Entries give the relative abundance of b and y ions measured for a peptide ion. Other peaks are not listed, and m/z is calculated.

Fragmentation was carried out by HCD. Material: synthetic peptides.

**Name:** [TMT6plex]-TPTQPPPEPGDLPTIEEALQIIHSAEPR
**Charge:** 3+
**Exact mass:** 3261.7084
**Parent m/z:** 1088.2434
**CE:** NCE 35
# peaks
175.119 = 600 [y1]; 272.172 = 3201 [y2]; 331.218 = 1899 [b1]; 401.214 = 200 [y3]
405.217 = 100 [y7++]; 472.251 = 500 [y4]; 529.318 = 900 [b3]; 559.283 = 1500 [y5]
657.377 = 10000 [b4]; 696.342 = 2100 [y6]; 754.430 = 1000 [b5]; 809.426 = 1899 [y7]
902.484 = 400 [y16++]; 922.510 = 1600 [y8]; 1050.569 = 2000 [y9]; 1077.578 = 3501 [b8]
1093.576 = 400 [y20++]; 1163.653 = 1300 [y10]; 1234.690 = 1400 [y11]; 1255.150 = 300 [y23++]
1303.677 = 400 [y24++]; 1346.679 = 1600 [b11]; 1363.733 = 1100 [y12]; 1459.763 = 1600 [b12]
1492.775 = 1700 [y13]; 1605.859 = 500 [y14]; 1706.907 = 300 [y15]; 1803.960 = 1500 [y16]
1917.044 = 200 [y17]
END

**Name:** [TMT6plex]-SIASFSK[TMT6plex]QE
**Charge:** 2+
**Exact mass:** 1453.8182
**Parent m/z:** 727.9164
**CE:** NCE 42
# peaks
317.202 = 10000 [b1]; 430.286 = 5000 [b2]; 501.323 = 4800 [b3]; 588.355 = 5498 [b4]
590.361 = 1300 [b7++]; 633.377 = 2100 [y3]; 720.409 = 3000 [y4]; 735.424 = 2700 [b5]
822.456 = 1801 [b6]; 867.477 = 1801 [y5]; 954.509 = 2000 [y6]; 1138.631 = 1000 [y8]
END

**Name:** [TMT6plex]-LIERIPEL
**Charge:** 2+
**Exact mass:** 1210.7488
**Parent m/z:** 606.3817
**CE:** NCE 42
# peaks
132.102 = 500 [y1]; 261.145 = 500 [y2]; 343.254 = 4600 [b1]; 358.197 = 4399 [y3]
371.245 = 10000 [b4++]; 427.787 = 600 [b5++]; 456.338 = 4299 [b2]; 471.281 = 300 [y4]
476.313 = 400 [b6++]; 540.834 = 1100 [b7++]; 585.381 = 3601 [b3]; 627.382 = 1300 [y5]
741.482 = 400 [b4]; 756.425 = 1200 [y6]; 869.509 = 1700 [y7]
END

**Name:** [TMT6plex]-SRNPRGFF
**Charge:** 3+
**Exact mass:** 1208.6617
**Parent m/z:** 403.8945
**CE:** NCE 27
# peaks
166.086 = 10000 [y1]; 237.155 = 6362 [b2++]; 294.177 = 5454 [b3++]; 312.169 = 682 [y5++]
313.155 = 909 [y2]; 317.202 = 454 [b1]; 420.754 = 682 [b5++]; 447.241 = 454 [y7++]
473.303 = 454 [b2]; 522.799 = 454 [b7++]; 526.277 = 2727 [y4]; 623.330 = 5684 [y5]
737.373 = 1818 [y6]
END